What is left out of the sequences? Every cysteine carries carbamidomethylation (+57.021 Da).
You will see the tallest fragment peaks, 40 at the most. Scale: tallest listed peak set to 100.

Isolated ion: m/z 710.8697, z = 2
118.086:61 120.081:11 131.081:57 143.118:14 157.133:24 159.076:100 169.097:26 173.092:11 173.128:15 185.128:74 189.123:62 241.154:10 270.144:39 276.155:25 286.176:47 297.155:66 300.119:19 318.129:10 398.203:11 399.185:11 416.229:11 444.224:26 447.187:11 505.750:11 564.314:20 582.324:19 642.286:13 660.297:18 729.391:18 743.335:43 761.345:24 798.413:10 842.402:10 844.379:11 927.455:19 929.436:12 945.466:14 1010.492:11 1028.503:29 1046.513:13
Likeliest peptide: LATPAQFSETVSAV 99%
Modified residues: none
Mass error: +0.2 ppm
Share of listed intensity explained: 80%
Bond coverage: 9 of 13
Precursor neutral mass: 1419.725 Da
Termini: one end was not made by the enzyme
Order not shown by the fragments: L1-A2, P4-Q6, S8-E9
Labelled peaks:
- y1, 118.086
- imm F, 120.081
- internal SA-CO, 131.081
- a2, 157.133
- internal SA, 159.076
- internal PA, 169.097
- internal AT, 173.092
- b2, 185.128
- y2, 189.123
- internal ATP, 270.144
- y3, 276.155
- b3, 286.176
- internal PAQ, 297.155
- internal SET-H2O, 300.119
- internal SET, 318.129
- internal TPAQ, 398.203
- internal PAQF, 444.224
- b6-H2O, 564.314
- b6, 582.324
- internal PAQFSE, 660.297
- b7, 729.391
- b8-H2O, 798.413
- b9-H2O, 927.455
- b9, 945.466
- b10-H2O, 1028.503
- b10, 1046.513

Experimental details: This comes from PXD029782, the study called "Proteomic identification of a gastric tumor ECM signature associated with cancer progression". Source species: Homo sapiens. Proteolysis was carried out with trypsin. Instrument: Q Exactive (fragmentation by HCD).